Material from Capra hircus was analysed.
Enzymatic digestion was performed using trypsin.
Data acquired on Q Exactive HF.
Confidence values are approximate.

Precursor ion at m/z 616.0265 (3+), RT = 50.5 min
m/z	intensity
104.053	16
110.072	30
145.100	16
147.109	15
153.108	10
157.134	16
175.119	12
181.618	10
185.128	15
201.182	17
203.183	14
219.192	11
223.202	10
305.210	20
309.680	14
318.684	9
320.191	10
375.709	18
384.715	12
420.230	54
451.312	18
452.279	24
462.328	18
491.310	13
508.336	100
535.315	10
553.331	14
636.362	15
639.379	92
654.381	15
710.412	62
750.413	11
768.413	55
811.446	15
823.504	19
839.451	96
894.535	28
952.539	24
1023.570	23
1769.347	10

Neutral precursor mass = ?
Using (m/z − 1.00728) × 3, the mass is 1845.058 Da.

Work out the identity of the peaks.
y1: 451.31
y2: 639.38
y2++: 320.19
y3: 710.41
y4: 823.50
y5: 894.54
b1: 452.28
b2: 553.33
b3: 654.38
b4: 768.41
b5: 839.45
b6: 952.54
b7: 1023.57
b2-H2O: 535.32
b3-H2O: 636.36
b4-H2O: 750.41
internal AI-CO: 157.13
internal AI: 185.13
imm M: 104.05
tag ion: 305.21

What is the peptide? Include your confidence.
1) [iTRAQ8plex]-FTTNAIALAM[Carbamidomethyl]K[iTRAQ8plex] (high)